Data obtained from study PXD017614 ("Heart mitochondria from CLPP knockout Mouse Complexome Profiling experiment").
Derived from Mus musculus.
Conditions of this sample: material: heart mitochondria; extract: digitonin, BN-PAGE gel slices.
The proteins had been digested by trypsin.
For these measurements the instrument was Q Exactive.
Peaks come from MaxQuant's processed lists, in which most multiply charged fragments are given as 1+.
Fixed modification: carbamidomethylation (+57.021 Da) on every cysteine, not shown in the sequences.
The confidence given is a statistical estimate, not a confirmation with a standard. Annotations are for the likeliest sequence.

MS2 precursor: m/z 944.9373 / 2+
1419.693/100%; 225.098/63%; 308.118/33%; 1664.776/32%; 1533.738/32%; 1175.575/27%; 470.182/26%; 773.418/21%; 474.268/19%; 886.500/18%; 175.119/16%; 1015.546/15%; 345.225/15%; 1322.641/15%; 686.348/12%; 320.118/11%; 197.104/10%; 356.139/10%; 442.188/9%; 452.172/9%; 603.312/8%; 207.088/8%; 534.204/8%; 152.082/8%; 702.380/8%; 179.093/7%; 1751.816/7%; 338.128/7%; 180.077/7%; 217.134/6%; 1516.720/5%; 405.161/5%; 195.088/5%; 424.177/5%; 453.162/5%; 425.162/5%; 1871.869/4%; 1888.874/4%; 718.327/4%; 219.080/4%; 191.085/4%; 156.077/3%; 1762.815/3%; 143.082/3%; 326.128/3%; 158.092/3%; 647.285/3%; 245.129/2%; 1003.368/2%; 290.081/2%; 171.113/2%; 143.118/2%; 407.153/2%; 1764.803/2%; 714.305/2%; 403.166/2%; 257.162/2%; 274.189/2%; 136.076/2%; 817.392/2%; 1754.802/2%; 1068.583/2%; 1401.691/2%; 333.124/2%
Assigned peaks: {"175.119": "y1+", "274.189": "y2+", "345.225": "y3+", "474.268": "y4+", "603.312": "y5+", "702.380": "y6+", "773.418": "y7+", "886.500": "y8+", "1015.546": "y9+", "1175.575": "y10+", "1322.641": "y11+", "1419.693": "y12+", "1533.738": "y13+", "1664.776": "y14+", "1751.816": "y15+", "225.098": "b2+", "356.139": "b3+", "470.182": "b4+", "714.305": "b6+", "158.092": "y1-NH3+", "257.162": "y2-NH3+", "1401.691": "y12-H2O+", "1516.720": "y13-NH3+", "207.088": "b2-H2O+", "338.128": "b3-H2O+", "452.172": "b4-H2O+", "197.104": "a2+", "442.188": "a4+", "1888.874": "prec+", "143.118": "int. AV-CO", "171.113": "int. AV", "191.085": "int. SM-CO", "217.134": "int. PF-CO", "219.080": "int. SM", "245.129": "int. PF", "290.081": "int. CE", "333.124": "int. SMN", "403.166": "int. CEI", "405.161": "int. PFC", "534.204": "int. PFCE", "647.285": "int. PFCEI", "718.327": "int. PFCEIA"}
Candidates, best first:
- HSMNPFCEIAVEEAVR (confidence 0.99)
Mods: only the fixed ones
Formula: C80H125N23O26S2
Monoisotopic mass: 1887.8608 Da
Mass error: -0.4 ppm
Matched intensity: 81%
Backbone bonds with an ion: 15 of 15
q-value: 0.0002
Order not shown by the fragments: none